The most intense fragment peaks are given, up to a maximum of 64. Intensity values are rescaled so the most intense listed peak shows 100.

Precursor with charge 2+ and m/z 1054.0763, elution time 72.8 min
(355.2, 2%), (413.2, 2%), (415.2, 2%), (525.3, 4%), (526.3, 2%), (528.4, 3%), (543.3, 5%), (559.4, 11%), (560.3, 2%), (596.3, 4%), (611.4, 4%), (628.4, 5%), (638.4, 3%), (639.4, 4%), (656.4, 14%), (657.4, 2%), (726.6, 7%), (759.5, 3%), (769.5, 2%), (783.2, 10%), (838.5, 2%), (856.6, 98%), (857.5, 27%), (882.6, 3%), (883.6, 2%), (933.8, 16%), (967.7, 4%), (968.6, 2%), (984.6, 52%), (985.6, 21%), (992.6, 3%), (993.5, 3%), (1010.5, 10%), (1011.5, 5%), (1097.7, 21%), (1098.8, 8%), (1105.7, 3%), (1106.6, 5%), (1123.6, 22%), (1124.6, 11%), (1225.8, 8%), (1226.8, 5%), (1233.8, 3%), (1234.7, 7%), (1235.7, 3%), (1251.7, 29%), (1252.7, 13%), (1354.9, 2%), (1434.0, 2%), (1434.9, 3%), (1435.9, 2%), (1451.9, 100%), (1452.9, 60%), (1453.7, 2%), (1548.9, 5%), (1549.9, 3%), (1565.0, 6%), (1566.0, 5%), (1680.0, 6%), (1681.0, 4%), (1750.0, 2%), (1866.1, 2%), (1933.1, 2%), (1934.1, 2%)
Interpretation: LQWDLPEQIQPSISLALR, 0.99
PTMs: none | Formula: C96H155N25O28 | Theoretical neutral mass: 2106.1473 Da | Share of listed intensity explained: 96% | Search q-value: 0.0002 | Protein: Palmitoyl thioesterase CPT1C (Cpt1c, Q8BGD5) | Position in protein: 514-531 | Organism: Mus musculus | Measured neutral mass: 2106.138 Da
Assignments:
525.3,b4-H2O
543.3,b4
559.4,y5
560.3,y5 iso1
628.4,a5
638.4,b5-H2O
639.4,b5-NH3
656.4,b5
657.4,b5 iso1
726.6,y13²⁺
759.5,y7
783.2,y14²⁺
838.5,y8-H2O
856.6,y8
857.5,y8 iso1
933.8,y16²⁺
967.7,y9-NH3
968.6,y9-NH3 iso1
984.6,y9
985.6,y9 iso1
992.6,b8-H2O
993.5,b8-NH3
1010.5,b8
1011.5,b8 iso1
1097.7,y10
1098.8,y10 iso1
1105.7,b9-H2O
1106.6,b9-NH3
1123.6,b9
1124.6,b9 iso1
1225.8,y11
1226.8,y11 iso1
1233.8,b10-H2O
1234.7,b10-NH3
1235.7,b10-NH3 iso1
1251.7,b10
1252.7,b10 iso1
1354.9,y12
1434.0,y13-H2O
1434.9,y13-NH3
1435.9,y13-NH3 iso1
1451.9,y13
1452.9,y13 iso1
1548.9,b13
1549.9,b13 iso1
1565.0,y14
1566.0,y14 iso1
1680.0,y15
1681.0,y15 iso1
1866.1,y16
1933.1,b17
1934.1,b17 iso1

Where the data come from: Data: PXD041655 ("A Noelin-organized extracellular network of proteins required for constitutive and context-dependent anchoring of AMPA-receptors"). Species listed for the study: Mus musculus and Rattus norvegicus. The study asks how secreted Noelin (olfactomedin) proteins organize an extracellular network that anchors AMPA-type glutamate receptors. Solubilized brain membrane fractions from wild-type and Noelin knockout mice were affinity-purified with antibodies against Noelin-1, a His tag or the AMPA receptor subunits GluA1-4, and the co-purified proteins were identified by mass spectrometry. The sample: method: Orbitrap Elite, nanoLC-MS/MS, CID top-10, positive; genotype: wild type; treatment: affinity purification with anti-GluA1-4 antibody mix. The proteins underwent trypsin digestion. The data were collected using CID fragmentation. The fragment scans are low resolution (about ±0.5 m/z).